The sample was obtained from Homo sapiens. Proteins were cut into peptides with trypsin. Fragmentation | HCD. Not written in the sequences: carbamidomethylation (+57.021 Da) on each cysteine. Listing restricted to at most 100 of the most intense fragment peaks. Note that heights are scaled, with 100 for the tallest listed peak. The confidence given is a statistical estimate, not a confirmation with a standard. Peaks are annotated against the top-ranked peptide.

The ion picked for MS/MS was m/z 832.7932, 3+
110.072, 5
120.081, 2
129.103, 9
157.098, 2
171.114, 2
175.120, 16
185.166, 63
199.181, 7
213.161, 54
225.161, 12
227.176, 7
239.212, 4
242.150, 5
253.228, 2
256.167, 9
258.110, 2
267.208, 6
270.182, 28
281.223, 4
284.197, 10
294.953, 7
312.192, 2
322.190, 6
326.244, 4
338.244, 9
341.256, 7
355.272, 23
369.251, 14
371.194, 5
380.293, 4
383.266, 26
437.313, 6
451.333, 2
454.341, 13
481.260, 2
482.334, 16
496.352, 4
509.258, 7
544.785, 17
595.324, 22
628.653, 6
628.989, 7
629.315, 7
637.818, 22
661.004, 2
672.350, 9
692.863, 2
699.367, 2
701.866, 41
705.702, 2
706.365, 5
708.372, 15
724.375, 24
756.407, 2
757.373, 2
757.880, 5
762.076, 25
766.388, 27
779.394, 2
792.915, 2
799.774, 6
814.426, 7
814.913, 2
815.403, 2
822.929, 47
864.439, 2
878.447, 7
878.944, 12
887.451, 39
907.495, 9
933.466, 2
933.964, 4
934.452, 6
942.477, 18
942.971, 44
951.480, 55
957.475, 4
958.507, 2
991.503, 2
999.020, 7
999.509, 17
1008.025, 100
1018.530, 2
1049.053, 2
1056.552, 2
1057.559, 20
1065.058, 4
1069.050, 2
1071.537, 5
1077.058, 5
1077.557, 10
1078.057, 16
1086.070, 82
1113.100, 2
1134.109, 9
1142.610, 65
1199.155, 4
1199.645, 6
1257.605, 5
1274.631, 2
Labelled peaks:
110.072: imm H
129.103: int. GV-CO
157.098: int. GV
171.114: int. LG
175.120: y1
185.166: a2
199.181: int. LL-CO
213.161: b2
227.176: int. LL
242.150: int. IQ
258.110: int. QE
270.182: int. LGV
284.197: int. LLG
326.244: b3
355.272: a4
371.194: int. IQE
383.266: b4
454.341: a5
482.334: b5
544.785: y9(2+)
595.324: y5
637.818: y11(2+)
692.863: y12-H2O(2+)
701.866: y12(2+)
757.880: y13-NH3(2+)
762.076: y20(3+)
766.388: y13(2+)
799.774: y21(3+)
822.929: y14(2+)
878.447: y15-H2O(2+)
878.944: y15-NH3(2+)
887.451: y15(2+)
942.477: y16-H2O(2+)
942.971: y16-NH3(2+)
951.480: y16(2+)
999.020: y17-H2O(2+)
999.509: y8-H2O
1008.025: y17(2+)
1049.053: y18-NH3(2+)
1057.559: y18(2+)
1071.537: y9-NH3
1077.058: y19-H2O(2+)
1077.557: y19-NH3(2+)
1078.057: y19-NH3(2+) M+1
1086.070: y19(2+)
1142.610: y20(2+)
1199.155: y21(2+)
1257.605: y11-NH3
1274.631: y11
What it could be:
1. VLLGVIQELEKGEAHREGLSYR	confident
Modifications: none
Formula: C110H182N32O34
Precursor mass error: +3.3 ppm
Explained intensity: 79%
Source protein: Inhibitory synaptic factor 2A (INSYN2A, Q6ZSG2)
Location: 378-399
Taxon: Homo sapiens
Residues whose order the peaks leave open: G12-E13, A14-E17, G18-Y21